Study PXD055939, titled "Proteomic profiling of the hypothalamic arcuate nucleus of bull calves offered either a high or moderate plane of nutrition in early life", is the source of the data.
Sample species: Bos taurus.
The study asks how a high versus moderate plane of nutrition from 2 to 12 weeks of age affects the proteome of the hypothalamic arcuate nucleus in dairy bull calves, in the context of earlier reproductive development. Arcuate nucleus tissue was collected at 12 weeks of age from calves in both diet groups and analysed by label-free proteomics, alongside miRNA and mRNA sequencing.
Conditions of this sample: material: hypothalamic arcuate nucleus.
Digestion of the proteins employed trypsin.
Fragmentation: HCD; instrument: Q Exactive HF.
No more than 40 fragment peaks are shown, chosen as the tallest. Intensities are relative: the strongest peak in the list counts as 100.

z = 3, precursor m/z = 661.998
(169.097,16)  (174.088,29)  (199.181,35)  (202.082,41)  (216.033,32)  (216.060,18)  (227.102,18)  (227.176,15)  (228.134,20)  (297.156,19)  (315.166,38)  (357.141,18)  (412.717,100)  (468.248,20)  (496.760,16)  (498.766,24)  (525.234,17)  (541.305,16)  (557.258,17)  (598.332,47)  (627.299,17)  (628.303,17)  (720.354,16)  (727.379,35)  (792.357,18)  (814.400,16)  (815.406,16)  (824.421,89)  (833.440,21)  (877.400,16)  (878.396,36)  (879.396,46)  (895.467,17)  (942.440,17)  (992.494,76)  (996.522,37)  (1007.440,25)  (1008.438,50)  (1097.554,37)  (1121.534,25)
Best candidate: AGPELPSGDPAPAPEGPTAPR
Confidence: 0.90
Formula: C86H134N24O30
Monoisotopic mass: 1982.9698 Da
Intensity explained: 40%
Backbone bonds with an ion: 8 of 20
Source protein: Reticulon (RTN1, E1BP30)
Residues: 532-552
Protein's organism: Bos taurus
Precursor neutral mass: 1982.972 Da
Stretches of unproven order: A1-E4, P6-A11, P17-R21
Identified fragments: 357.141 -> internal-PSGD; 412.717 -> y8++; 468.248 -> b5; 496.760 -> y10++; 525.234 -> internal-PSGDPA; 541.305 -> y5; 598.332 -> y6; 727.379 -> y7; 815.406 -> y17++; 824.421 -> y8; 895.467 -> y9; 992.494 -> precursor++